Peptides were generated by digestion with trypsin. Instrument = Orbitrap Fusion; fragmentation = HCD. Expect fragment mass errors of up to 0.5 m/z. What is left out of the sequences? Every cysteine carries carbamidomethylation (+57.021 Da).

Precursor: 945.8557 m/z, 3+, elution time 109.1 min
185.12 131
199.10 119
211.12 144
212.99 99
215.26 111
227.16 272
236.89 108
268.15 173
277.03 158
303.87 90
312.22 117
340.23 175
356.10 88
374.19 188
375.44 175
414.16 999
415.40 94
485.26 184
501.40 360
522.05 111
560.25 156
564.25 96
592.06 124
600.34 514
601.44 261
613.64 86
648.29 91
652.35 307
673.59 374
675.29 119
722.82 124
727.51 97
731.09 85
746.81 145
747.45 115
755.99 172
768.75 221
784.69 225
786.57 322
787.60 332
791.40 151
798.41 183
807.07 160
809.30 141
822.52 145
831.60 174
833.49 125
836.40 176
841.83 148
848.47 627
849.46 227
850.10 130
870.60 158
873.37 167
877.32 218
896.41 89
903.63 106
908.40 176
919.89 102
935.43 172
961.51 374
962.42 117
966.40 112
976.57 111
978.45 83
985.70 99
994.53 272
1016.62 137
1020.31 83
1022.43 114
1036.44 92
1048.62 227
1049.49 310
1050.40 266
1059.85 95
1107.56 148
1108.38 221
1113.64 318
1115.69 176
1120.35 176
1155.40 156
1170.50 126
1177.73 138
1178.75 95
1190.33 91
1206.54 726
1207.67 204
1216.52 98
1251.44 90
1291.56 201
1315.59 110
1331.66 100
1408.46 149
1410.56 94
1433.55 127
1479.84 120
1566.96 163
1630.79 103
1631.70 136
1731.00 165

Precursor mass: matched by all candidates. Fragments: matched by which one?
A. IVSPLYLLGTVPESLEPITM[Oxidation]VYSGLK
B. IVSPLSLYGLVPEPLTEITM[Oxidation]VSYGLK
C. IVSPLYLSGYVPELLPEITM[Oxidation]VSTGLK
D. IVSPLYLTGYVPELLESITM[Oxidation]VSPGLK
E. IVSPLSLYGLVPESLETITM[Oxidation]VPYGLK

Choice D (IVSPLYLTGYVPELLESITM[Oxidation]VSPGLK). b and y ion matches: 4 for A, 3 for B, 5 for C, 14 for D and 3 for E.

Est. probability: 0.99
Fragment annotation: y4 at 414.16, y5 at 501.40, y6 at 600.34, y7 at 747.45, y8 at 848.47, y9 at 961.51, y10 at 1048.62, y11 at 1177.73, b2 at 212.99, b6 at 673.59, b7 at 786.57, b10 at 1107.56, b11 at 1206.54, b12^2 at 652.35, b18^2 at 994.53, b18-H2O^2 at 985.70, a2 at 185.12, y6 isotope at 601.44, y8 isotope at 849.46, y9 isotope at 962.42, y11 isotope at 1178.75, b11 isotope at 1207.67